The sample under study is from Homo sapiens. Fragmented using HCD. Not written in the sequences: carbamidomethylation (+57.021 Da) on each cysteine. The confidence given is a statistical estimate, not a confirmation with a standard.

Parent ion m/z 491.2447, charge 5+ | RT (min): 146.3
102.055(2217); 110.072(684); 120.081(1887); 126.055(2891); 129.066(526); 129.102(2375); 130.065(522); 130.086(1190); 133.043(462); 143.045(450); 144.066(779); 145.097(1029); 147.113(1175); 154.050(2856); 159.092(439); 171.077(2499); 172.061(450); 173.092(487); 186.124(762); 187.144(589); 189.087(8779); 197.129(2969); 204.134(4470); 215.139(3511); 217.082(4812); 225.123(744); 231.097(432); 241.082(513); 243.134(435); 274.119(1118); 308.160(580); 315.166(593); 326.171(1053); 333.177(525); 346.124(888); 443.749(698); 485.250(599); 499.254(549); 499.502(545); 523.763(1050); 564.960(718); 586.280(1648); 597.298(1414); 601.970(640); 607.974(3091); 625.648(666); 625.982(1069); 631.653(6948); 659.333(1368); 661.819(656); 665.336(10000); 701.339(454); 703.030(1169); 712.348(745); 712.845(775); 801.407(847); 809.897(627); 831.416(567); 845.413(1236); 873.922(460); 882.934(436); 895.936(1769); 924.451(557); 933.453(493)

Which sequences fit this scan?
1) SEELTAERITEFCHRFLEGK [99%]

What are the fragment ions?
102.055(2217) immonium E; 110.072(684) immonium H; 120.081(1887) immonium F; 126.055(2891) none; 129.066(526) none; 129.102(2375) y1-H2O; 130.065(522) none; 130.086(1190) y1-NH3; 133.043(462) immonium C(cam); 143.045(450) none; 144.066(779) none; 145.097(1029) internal TA-CO; 147.113(1175) y1; 154.050(2856) none; 159.092(439) none; 171.077(2499) none; 172.061(450) none; 173.092(487) internal TA; 186.124(762) y2-H2O; 187.144(589) internal LT-CO; 189.087(8779) a2; 197.129(2969) internal LT-H2O; 204.134(4470) y2; 215.139(3511) internal LT; 217.082(4812) b2; 225.123(744) internal EL-H2O; 231.097(432) internal TE; 241.082(513) none; 243.134(435) internal EL; 274.119(1118) none; 308.160(580) none; 315.166(593) y3-H2O; 326.171(1053) none; 333.177(525) y3; 346.124(888) b3; 443.749(698) y7++; 485.250(599) none; 499.254(549) none; 499.502(545) none; 523.763(1050) y8++; 564.960(718) y13+++; 586.280(1648) none; 597.298(1414) y9++; 601.970(640) none; 607.974(3091) y14+++; 625.648(666) none; 625.982(1069) none; 631.653(6948) y15+++; 659.333(1368) none; 661.819(656) y10++; 665.336(10000) y16+++; 701.339(454) none; 703.030(1169) y17+++; 712.348(745) y11++; 712.845(775) y11++ M+1; 801.407(847) none; 809.897(627) none; 831.416(567) none; 845.413(1236) none; 873.922(460) none; 882.934(436) none; 895.936(1769) none; 924.451(557) none; 933.453(493) none

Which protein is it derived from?
Protein disulfide-isomerase (P4HB, P07237), residues 331 to 350.

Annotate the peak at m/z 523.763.
Ion: y8++. m/z: 523.763. Corresponds to the last 8 residues (CHRFLEGK), charge 2+.